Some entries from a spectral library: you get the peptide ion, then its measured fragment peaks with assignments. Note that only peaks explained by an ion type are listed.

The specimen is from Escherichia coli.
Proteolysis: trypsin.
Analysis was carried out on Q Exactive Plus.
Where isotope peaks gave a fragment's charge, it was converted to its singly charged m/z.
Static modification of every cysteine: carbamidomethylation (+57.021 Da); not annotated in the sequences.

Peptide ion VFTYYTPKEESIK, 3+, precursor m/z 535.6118
[120.081,99] "immonium F"
[129.102,10] "y1-H2O"
[130.086,4] "y1-NH3"
[136.075,27] "immonium Y"
[147.113,12] "y1"
[219.149,50] "a2"
[237.123,41] "internal TY-CO"
[247.143,9] "b2"
[265.119,30] "internal TY"
[415.732,4] "y7^2"
[428.179,3] "internal TYY"
[466.260,6] "y8^2"
[538.783,5] "y9-H2O^2"
[670.837,5] "y11-H2O^2"
[830.462,46] "y7"
[931.501,21] "y8"
[1094.570,43] "y9"
[1257.632,23] "y10"
[1358.682,100] "y11"
[1487.732,29] "y12-H2O"
[1505.756,35] "y12"
Estimated confidence: secure